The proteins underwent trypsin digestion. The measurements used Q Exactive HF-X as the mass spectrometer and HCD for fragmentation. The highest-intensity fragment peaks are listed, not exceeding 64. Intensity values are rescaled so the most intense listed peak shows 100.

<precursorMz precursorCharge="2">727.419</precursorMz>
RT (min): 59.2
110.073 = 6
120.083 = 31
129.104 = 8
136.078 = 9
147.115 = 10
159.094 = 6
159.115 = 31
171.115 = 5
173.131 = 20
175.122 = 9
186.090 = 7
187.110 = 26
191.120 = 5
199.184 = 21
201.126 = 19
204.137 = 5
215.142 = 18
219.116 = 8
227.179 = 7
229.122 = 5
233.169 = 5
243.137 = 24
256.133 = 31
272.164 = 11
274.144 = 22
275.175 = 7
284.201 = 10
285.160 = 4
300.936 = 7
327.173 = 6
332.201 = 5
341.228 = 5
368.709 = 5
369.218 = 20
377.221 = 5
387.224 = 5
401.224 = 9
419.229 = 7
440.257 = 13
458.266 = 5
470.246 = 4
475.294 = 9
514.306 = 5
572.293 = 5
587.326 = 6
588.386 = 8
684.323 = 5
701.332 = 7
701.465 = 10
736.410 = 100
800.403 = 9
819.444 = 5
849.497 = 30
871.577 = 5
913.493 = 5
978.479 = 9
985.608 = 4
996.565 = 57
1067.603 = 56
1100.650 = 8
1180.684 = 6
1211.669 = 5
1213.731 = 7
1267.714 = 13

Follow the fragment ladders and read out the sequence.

The precursor at m/z 727.419, charge 2+, has a neutral mass of 1452.823 Da.

In the y series, reading runs from the C-terminus and begins at water plus a proton (19.018):
y1 175.122: +156.104 = R
y3 377.221: +202.099 = possibly T + T
y? 736.410: +359.189 = unidentified residues
y? 849.497: +113.087 = L/I
y? 996.565: +147.068 = F
y? 1067.603: +71.038 = A
y? 1180.684: +113.081 = L/I
y? 1267.714: +87.030 = S
Going from the last y ion to the whole peptide (MH+): 186.12 = tentatively S + V, order unknown

Stepping through the b ions from the N-terminus, beginning from a proton (1.007):
b2 187.110: +186.103 = tentatively S + V, order unknown
b3 274.144: +87.034 = S
b5 458.266: +184.122 = tentatively A + L/I, order unknown

Together the steps give <186.103>SLAFL<359.189><202.099>R, with each open stretch written as its mass. L = Leu or Ile.

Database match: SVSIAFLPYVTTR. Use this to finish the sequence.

186.103 Da is SV, whose residues add up to 186.100.
359.189 Da is PYV, whose residues add up to 359.185.
202.099 Da is TT, whose residues add up to 202.095.
Whole peptide: calculated 1452.798 Da, measured 1452.823.

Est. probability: 99%
Interpreted peaks:
175.122 → y_1+
377.221 → y_3+
736.410 → y_6+
368.709 → y_6++
849.497 → y_7+
996.565 → y_8+
1067.603 → y_9+
1180.684 → y_10+
1267.714 → y_11+
187.110 → b_2+
274.144 → b_3+
458.266 → b_5+
256.133 → b_3-H2O+
369.218 → b_4-H2O+
440.257 → b_5-H2O+
587.326 → b_6-H2O+
159.115 → a_2+
173.131 → int(SI-CO)
191.120 → int(AF-CO)
201.126 → int(SI)
219.116 → int(AF)
272.164 → int(SIA)
332.201 → int(IAF)
120.083 → immonium F
136.078 → immonium Y